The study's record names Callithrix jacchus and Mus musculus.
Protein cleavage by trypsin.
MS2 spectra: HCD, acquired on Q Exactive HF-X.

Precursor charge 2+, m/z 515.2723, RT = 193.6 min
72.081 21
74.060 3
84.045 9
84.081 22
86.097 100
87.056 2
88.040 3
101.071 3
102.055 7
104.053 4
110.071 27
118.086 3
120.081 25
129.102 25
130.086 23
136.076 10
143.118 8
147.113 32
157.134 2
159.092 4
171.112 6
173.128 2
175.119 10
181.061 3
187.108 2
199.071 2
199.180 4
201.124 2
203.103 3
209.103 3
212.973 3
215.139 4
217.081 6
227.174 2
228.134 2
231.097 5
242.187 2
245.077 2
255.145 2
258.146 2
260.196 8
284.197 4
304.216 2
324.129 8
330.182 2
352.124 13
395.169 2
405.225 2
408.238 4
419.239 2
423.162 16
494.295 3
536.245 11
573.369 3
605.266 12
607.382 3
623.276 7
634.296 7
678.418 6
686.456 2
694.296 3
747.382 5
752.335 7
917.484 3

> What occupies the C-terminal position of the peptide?
Lysine, symbol K.

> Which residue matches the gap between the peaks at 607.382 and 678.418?
Taking the difference yields 71.036, in agreement with alanine (A), residue mass 71.037.

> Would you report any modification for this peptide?
Yes. On the peptide: acetylation on the N-terminus.

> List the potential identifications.
1. [+42.0106]-GDHALSFLK (confidence 0.99)

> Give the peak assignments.
147.113: y1, 260.196: y2, 494.295: y4, 607.382: y5, 678.418: y6, 408.238: y7^2, 352.124: b3, 423.162: b4, 536.245: b5, 623.276: b6, 129.102: y1-H2O, 130.086: y1-NH3, 242.187: y2-H2O, 605.266: b6-H2O, 752.335: b7-H2O, 324.129: a3, 395.169: a4, 173.128: internal-LS-CO, 201.124: internal-LS, 209.103: internal-HA, 84.081: Imm-K-NH3, 86.097: Imm-L/I, 88.040: Imm-D, 110.071: Imm-H, 120.081: Imm-F